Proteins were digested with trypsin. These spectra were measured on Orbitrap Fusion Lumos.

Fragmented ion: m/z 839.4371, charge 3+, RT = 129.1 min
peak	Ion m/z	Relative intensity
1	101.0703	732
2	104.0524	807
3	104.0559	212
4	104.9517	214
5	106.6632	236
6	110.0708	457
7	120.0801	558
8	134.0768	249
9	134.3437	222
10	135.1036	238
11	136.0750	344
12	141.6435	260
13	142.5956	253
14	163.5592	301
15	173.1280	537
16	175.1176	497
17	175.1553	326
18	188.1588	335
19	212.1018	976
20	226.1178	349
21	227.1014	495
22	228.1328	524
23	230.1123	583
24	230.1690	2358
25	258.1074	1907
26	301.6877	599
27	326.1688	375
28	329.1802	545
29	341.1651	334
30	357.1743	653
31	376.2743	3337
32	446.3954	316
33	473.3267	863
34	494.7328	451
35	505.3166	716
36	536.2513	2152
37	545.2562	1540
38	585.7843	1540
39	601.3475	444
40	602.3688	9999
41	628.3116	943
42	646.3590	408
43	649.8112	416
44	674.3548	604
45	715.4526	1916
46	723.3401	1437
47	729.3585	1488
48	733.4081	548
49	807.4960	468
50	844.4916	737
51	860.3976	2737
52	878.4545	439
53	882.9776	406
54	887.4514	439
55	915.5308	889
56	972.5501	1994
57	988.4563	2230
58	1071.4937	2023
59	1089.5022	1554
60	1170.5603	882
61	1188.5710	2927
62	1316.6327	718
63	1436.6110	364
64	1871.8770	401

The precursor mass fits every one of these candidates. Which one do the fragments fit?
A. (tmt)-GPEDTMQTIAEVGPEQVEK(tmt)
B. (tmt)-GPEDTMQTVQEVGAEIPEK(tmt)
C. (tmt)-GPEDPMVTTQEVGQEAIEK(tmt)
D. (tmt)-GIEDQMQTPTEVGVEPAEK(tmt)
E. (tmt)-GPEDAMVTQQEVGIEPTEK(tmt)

B - (tmt)-GPEDTMQTVQEVGAEIPEK(tmt). Number of matched b and y ions: 7 for A, 15 for B, 3 for C, 2 for D and 3 for E.

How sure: 99%
Matched peaks: {"Imm-Q": 101.0703, "Imm-M": 104.0524, "int QT-H2O": 212.1018, "int PE": 227.1014, "int VQ": 228.1328, "int QT": 230.1123, "tag ion": 230.1690, "int QE": 258.1074, "y3++": 301.6877, "int QTV": 329.1802, "int VQE": 357.1743, "y1": 376.2743, "y2": 505.3166, "y3": 602.3688, "b4": 628.3116, "y4": 715.4526, "b5": 729.3585, "y5": 844.4916, "b6": 860.3976, "y6": 915.5308, "y7": 972.5501, "b7": 988.4563, "b8-H2O": 1071.4937, "b8": 1089.5022, "b9-H2O": 1170.5603, "b9": 1188.5710, "b10": 1316.6327}